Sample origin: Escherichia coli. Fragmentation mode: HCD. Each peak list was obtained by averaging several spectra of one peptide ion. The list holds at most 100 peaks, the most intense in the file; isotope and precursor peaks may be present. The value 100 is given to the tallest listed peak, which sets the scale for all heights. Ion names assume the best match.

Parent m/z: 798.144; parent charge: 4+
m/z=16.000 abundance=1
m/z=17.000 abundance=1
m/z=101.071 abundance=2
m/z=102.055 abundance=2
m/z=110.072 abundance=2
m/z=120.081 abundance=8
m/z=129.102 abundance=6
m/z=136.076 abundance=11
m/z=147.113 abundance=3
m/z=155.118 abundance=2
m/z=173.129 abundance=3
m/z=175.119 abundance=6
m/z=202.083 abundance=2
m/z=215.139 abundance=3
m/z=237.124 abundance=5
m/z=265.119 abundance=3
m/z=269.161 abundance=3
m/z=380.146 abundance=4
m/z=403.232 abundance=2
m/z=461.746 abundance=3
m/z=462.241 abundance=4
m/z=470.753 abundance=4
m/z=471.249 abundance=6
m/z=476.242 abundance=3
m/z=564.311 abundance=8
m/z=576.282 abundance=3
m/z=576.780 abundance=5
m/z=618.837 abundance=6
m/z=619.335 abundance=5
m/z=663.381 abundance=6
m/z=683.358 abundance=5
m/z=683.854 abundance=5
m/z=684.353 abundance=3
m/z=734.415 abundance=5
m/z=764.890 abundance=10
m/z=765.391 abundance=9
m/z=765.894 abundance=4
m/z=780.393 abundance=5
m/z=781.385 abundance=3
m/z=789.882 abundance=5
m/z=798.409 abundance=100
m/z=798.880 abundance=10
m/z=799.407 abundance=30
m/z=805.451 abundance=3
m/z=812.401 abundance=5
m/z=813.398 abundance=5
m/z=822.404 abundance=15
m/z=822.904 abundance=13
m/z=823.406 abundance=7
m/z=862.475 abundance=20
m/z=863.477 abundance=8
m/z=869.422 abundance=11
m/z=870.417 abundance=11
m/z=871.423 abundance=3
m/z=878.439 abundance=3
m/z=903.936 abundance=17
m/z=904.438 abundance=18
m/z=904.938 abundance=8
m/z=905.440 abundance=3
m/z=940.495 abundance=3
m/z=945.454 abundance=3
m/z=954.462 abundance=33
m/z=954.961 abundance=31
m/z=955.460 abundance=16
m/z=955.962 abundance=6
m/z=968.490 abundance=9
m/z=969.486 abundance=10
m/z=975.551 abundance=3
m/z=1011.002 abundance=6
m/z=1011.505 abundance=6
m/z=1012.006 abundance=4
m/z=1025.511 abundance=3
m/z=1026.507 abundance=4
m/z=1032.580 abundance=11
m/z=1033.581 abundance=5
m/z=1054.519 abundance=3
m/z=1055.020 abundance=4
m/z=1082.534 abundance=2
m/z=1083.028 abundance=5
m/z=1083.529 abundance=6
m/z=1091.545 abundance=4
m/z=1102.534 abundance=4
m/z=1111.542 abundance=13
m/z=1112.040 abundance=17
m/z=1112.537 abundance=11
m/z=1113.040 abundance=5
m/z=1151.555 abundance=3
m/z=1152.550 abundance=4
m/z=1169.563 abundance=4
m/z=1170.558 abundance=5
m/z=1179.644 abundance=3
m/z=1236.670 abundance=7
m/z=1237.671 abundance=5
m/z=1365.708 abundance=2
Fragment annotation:
y_1: 175.119
y_5: 564.311
y_6: 663.381
y_7: 734.415
y_8: 805.451
y_8^2: 403.232
y_9: 862.475
y_10: 975.551
y_11: 1032.580
y_12: 1179.644
y_13: 1236.670
y_13^2: 618.837
y_14: 1365.708
y_14^2: 683.358
y_15^2: 764.890
y_16^2: 822.404
y_17^2: 903.936
y_18^2: 954.462
y_19^2: 1011.002
y_20^2: 1054.519
y_21^2: 1083.028
y_22^2: 1111.542
b_8: 812.401
b_9: 869.422
b_10: 968.490
b_11: 1025.511
b_12: 1082.534
b_13: 1169.563
y_18-18^2: 945.454
y_22-18^2: 1102.534
b_13-18: 1151.555
b_13-17: 1152.550
b_13-18^2: 576.282
b_13-17^2: 576.780
a_2: 101.071
a_10: 940.495
internal-GGS: 202.083
internal-IT: 215.139
internal-TY-28: 237.124
internal-TY: 265.119
internal-TYD: 380.146
immonium E: 102.055
immonium F: 120.081
immonium Y: 136.076
y_13^2 13C: 619.335
y_14^2 13C: 683.854
y_14^2 13C2: 684.353
y_15^2 13C: 765.391
y_15^2 13C2: 765.894
b_8 13C: 813.398
y_16^2 13C: 822.904
y_16^2 13C2: 823.406
y_9 13C: 863.477
b_9 13C: 870.417
b_9 13C2: 871.423
y_17^2 13C: 904.438
y_17^2 13C2: 904.938
y_17^2 13C3: 905.440
y_18^2 13C: 954.961
y_18^2 13C2: 955.460
y_18^2 13C3: 955.962
b_10 13C: 969.486
y_19^2 13C: 1011.505
y_19^2 13C2: 1012.006
b_11 13C: 1026.507
y_11 13C: 1033.581
y_20^2 13C: 1055.020
y_21^2 13C: 1083.529
y_22^2 13C: 1112.040
y_22^2 13C2: 1112.537
y_22^2 13C3: 1113.040
b_13 13C: 1170.558
y_13 13C: 1237.671
Best candidate: GALRQNGDGVGGSITYDYEGFGIGAAVSSSKR
Match confidence: 99%
Molecular formula: C136H213N41O48
Monoisotopic mass: 3188.5487 Da
Explained intensity: 73%
Order taken from the database: G1-D8, S28-K31